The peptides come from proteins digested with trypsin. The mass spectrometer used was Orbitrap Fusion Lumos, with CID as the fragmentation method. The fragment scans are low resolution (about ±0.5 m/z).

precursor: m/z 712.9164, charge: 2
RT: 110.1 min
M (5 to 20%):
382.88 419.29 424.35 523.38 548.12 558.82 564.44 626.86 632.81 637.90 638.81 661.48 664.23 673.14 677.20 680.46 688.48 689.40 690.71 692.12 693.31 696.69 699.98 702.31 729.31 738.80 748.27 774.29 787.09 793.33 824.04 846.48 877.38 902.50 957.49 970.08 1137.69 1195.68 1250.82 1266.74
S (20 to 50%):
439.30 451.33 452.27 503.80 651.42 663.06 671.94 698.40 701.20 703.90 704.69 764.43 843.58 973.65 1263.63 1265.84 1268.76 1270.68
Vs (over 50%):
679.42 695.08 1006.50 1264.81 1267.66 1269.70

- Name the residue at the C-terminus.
  Arginine, R.

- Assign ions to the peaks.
  y_3 at 419.29; y_4 at 548.12; y_5 at 661.48; y_6 at 774.29; y_7 at 902.50; y_8 at 973.65; b_2 at 523.38; b_3 at 651.42; b_4 at 764.43; b_5 at 877.38; b_6 at 1006.50; b_7 at 1137.69; b_8 at 1250.82; a_1 at 424.35; precursor-H2O²⁺ at 703.90

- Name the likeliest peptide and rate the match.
  1) (tmtpro)-FAQLLEMLR: 0.99

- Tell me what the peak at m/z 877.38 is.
  Identity of m/z 877.38: b_5 - the first 5 residues (FAQLL), charge 1+.